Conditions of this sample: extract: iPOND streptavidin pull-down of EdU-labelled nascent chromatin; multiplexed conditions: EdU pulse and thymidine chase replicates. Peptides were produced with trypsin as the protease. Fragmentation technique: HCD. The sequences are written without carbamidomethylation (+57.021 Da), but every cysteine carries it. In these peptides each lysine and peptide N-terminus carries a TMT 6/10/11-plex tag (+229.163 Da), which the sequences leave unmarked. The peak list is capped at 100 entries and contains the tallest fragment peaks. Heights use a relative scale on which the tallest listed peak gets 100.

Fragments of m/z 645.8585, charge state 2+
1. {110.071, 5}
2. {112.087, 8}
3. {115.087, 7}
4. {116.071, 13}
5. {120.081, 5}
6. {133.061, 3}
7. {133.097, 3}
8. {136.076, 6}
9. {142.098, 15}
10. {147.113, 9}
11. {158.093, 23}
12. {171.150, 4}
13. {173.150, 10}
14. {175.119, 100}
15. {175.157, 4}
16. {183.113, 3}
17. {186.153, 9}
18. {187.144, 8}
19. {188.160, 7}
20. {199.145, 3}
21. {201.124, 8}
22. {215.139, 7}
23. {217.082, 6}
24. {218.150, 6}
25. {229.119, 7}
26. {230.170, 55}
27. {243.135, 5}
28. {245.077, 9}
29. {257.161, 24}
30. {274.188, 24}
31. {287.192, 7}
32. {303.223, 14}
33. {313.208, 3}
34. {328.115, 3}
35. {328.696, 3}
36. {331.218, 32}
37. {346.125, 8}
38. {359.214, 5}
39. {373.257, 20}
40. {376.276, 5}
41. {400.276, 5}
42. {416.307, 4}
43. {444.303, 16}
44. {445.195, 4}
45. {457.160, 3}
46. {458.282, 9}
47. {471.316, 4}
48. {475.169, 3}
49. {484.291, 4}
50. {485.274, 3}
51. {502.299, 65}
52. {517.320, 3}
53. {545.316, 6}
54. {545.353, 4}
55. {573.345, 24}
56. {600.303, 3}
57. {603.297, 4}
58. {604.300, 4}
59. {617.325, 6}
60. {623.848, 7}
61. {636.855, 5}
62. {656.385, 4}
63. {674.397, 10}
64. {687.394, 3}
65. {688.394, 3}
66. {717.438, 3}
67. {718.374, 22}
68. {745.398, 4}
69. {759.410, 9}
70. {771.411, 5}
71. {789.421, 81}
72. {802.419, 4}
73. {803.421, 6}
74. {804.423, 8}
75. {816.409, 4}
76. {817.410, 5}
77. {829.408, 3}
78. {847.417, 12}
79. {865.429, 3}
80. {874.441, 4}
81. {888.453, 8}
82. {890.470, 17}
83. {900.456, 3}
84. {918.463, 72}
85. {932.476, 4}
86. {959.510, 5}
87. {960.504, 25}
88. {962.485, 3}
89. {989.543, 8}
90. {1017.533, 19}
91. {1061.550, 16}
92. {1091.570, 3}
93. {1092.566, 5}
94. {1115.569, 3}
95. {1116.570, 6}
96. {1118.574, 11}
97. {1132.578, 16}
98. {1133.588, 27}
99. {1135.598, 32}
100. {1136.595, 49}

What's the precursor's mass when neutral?
1289.702 Da, calculated as (m/z − 1.00728) × 2.

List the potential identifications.
TIETDEVVR, high, 99%

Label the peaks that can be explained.
112.087 -> R-17 immonium, 158.093 -> y_1-17, 171.150 -> int(VV-28), 175.119 -> y_1, 199.145 -> int(VV), 201.124 -> int(EV-28), 215.139 -> int(IE-28), 217.082 -> int(TD), 229.119 -> int(EV), 230.170 -> tag ion, 243.135 -> int(IE), 245.077 -> int(DE), 257.161 -> y_2-17, 274.188 -> y_2, 303.223 -> a_1, 328.115 -> int(ETD-18), 331.218 -> b_1, 346.125 -> int(ETD), 373.257 -> y_3, 416.307 -> a_2, 444.303 -> b_2, 445.195 -> int(TDEV), 475.169 -> int(ETDE), 484.291 -> y_4-18, 485.274 -> y_4-17, 502.299 -> y_4, 545.353 -> a_3, 573.345 -> b_3, 600.303 -> y_5-17, 617.325 -> y_5, 636.855 -> precursor-18^2, 656.385 -> b_4-18, 674.397 -> b_4, 718.374 -> y_6, 771.411 -> b_5-18, 789.421 -> b_5, 829.408 -> y_7-18, 847.417 -> y_7, 890.470 -> a_6, 900.456 -> b_6-18, 918.463 -> b_6, 960.504 -> y_8, 989.543 -> a_7, 1017.533 -> b_7

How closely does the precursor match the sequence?
The m/z should be 645.8588 in theory, so the error is -0.4 ppm.

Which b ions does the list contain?
b1, b2, b3, b4, b5, b6 and b7.

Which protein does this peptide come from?
Ribosome biogenesis protein BOP1 homolog (CG5033, Q7K0Y1), residues 484 to 492.